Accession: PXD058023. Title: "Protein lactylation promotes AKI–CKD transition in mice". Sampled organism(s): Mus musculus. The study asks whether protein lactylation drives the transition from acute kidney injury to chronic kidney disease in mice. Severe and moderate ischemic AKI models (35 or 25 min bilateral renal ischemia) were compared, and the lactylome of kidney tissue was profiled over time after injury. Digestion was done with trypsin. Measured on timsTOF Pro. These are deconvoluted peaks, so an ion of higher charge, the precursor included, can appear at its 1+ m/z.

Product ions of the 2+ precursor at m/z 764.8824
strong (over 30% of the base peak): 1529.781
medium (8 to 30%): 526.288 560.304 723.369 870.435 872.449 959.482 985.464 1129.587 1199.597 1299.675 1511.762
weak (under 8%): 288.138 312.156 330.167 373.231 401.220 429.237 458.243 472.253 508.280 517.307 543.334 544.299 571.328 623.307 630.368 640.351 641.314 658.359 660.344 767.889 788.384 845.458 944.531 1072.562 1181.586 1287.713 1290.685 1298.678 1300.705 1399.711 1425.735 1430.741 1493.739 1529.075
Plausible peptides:
  ETVK(hib)DFYGENIK (fairly confident, 90%)
Mods: hydroxyisobutyrylation on K4
Formula: C69H105N15O24
Theoretical neutral mass: 1527.7457 Da
Bonds covered: 7 of 11
Observed mass: 1527.750 Da
Order not fixed by the main ion series: G8-K12
Assigned peaks: 312.156 -> b3-H2O; 330.167 -> b3; 429.237 -> internal-VK(hib)D; 526.288 -> b4-H2O; 544.299 -> b4; 560.304 -> y5; 641.314 -> b5-H2O; 723.369 -> y6; 788.384 -> b6-H2O; 870.435 -> y7; 985.464 -> y8; 1181.586 -> y9-H2O; 1199.597 -> y9; 1298.678 -> y10; 1399.711 -> y11